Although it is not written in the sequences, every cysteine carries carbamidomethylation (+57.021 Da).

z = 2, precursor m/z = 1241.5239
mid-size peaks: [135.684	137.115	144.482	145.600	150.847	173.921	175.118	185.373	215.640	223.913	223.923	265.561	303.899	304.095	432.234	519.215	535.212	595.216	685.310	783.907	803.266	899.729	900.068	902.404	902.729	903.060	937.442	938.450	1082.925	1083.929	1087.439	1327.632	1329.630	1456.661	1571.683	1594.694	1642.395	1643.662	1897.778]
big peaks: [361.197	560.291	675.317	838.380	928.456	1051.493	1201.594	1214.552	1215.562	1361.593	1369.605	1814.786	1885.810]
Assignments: 175.118 y1 | 361.197 y2 | 432.234 y3 | 560.291 y4 | 675.317 y5 | 838.380 y6 | 937.442 y7 | 1051.493 y8 | 1214.552 y9 | 1215.562 y9 isotope | 1327.632 y10 | 1456.661 y11 | 1571.683 y12 | 1814.786 y15 | 1885.810 y16
Leading candidate: [Carbamyl]-M[Oxidation]DSGFAGGEDEIYNVYDQAWR
Chance of being right: 90%
Elemental formula: C107H148N28O39S | Explained intensity: 51% | Bond coverage: 14 of 20 | From protein: SNW domain-containing protein 1 (SNW1, Q13573)

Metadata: Source organism: Homo sapiens. Sample details: material: cells; strain: 143B.TK- and its rho0 derivative (mixed); method: SILAC labelling, Q Exactive; silac mix: rho0 cells versus parental 143B.TK- cells; fraction: pH 3. The method of fragmentation was HCD.